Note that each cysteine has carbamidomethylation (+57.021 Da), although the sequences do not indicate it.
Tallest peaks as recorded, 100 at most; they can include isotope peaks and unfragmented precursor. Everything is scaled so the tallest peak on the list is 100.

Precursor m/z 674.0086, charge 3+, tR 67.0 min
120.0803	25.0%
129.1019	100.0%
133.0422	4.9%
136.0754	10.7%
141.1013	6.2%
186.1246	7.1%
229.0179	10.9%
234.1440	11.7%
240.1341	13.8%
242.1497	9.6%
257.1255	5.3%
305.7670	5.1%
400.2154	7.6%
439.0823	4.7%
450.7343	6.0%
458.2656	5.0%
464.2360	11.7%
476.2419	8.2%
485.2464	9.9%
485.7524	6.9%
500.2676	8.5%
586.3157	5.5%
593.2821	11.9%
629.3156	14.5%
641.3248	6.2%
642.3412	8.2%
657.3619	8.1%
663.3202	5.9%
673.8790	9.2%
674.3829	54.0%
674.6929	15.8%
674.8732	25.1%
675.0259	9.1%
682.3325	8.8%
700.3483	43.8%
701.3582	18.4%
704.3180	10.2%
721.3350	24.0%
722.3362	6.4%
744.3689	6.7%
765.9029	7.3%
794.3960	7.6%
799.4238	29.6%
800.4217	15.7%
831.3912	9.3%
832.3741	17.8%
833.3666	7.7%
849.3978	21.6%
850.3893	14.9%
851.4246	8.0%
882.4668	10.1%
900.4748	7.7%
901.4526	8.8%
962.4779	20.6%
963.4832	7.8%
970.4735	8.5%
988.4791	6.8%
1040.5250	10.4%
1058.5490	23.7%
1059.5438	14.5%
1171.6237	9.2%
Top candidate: KELEEAVTSALQQETEKS (confidence 0.99)
Modifications: none
Monoisotopic mass: 2019.0008 Da
Error: +1.6 ppm
Cleavages seen: 11 of 17
Protein match: Microtubule-actin cross-linking factor 1, isoforms 1/2/3/4/5 (MACF1, Q9UPN3)
Species: Homo sapiens
Measured neutral mass: 2019.004 Da
Order not fixed by the main ion series: K1-E4, S9-A10, T15-E16, K17-S18
Fragment matches: 234.14 is y2; 240.13 is b2-H2O; 242.15 is internal LQ; 257.13 is internal QQ; 400.22 is b7 2+; 450.73 is b8 2+; 464.24 is y4; 485.25 is b9-H2O 2+; 485.75 is b9-H2O 2+ isotope; 500.27 is b4; 586.32 is b11 2+; 593.28 is y5; 629.32 is b5; 682.33 is b6-H2O; 700.35 is b6; 701.36 is b6 isotope; 704.32 is y6-NH3; 721.34 is y6; 722.34 is y6 isotope; 799.42 is b7; 800.42 is b7 isotope; 831.39 is y7-H2O; 832.37 is y7-NH3; 849.40 is y7; 882.47 is b8-H2O; 900.47 is b8; 962.48 is y8; 963.48 is y8 isotope; 970.47 is b9-NH3; 1040.53 is b10-H2O; 1058.55 is b10; 1059.54 is b10 isotope; 1171.62 is b11

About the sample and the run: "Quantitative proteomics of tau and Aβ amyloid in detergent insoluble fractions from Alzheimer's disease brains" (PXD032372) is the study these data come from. Sample: Homo sapiens. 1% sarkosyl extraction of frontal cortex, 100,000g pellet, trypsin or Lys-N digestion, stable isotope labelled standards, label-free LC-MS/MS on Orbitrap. Sample conditions: material: frontal cortex; clinical group: Alzheimer's disease. Protease used: Lys-N. Instrument = Orbitrap Eclipse; fragmentation = HCD.